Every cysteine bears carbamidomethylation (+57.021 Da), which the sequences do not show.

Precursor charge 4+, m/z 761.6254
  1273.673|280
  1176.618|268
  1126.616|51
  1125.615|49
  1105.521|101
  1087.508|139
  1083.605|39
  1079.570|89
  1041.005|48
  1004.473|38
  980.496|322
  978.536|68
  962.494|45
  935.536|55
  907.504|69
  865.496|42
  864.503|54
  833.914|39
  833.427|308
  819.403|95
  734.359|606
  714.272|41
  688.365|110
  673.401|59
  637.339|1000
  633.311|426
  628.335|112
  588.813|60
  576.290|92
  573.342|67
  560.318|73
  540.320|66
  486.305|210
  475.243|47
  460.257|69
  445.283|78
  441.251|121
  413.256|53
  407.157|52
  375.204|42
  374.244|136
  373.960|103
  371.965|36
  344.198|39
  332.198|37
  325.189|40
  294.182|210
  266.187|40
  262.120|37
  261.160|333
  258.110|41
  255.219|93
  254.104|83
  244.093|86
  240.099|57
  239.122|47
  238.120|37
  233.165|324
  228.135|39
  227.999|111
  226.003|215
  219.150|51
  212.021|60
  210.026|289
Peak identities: 475.243 y3 +NWR, 576.290 y4 +T, 633.311 y5 +G, 734.359 y6 +T, 833.427 y7 +V, 980.496 y8 +F, 1079.570 y9 +V, 1176.618 y10 +P, 588.813 y10 2+, 1273.673 y11 +P, 637.339 y11 2+, 261.160 b2 +FI, 374.244 b3 +I, 445.283 b4 +A, 573.342 b6 +GA, 688.365 b7 +D, 1004.473 b11, 1105.521 b12 +T, 962.494 y8-H2O, 628.335 y11-H2O 2+, 1087.508 b12-H2O, 233.165 a2, 244.093 internal GAD, 294.182 internal PPV, 344.198 internal PVF, 407.157 internal YAGD, 441.251 internal PPVF, 540.320 internal PPVFV
Candidates:
1. FIIAGADSGN(+0.98)GTYAGDVGTPPVFVTGTNWR selected as M+2: 90%
PTMs: deamidation on N10; Formula: C137H201N35O44; Explained intensity: 68%; Protein: Uncharacterized protein (NITINOP_1582, A0A0S4KTC6); Position in protein: 24-53; Neutral mass: 3042.472 Da (M+2 peak); Residues the ladder does not order: F1-I2, G5-A6, S8-G11, Y13-T19, N28-R30

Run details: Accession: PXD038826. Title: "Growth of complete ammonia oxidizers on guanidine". The sample comes from Candidatus Nitrospira inopinata. Cells lysed in urea/thiourea, reduced with DTT, alkylated with iodoacetamide, trypsin digested, desalted on C18 ZipTips; nanoLC-MS on Q Exactive HF, Orbitrap MS 350-1550 m/z at 120,000 resolution. Enzymatic digestion was performed using trypsin. Setup: Q Exactive HF, HCD.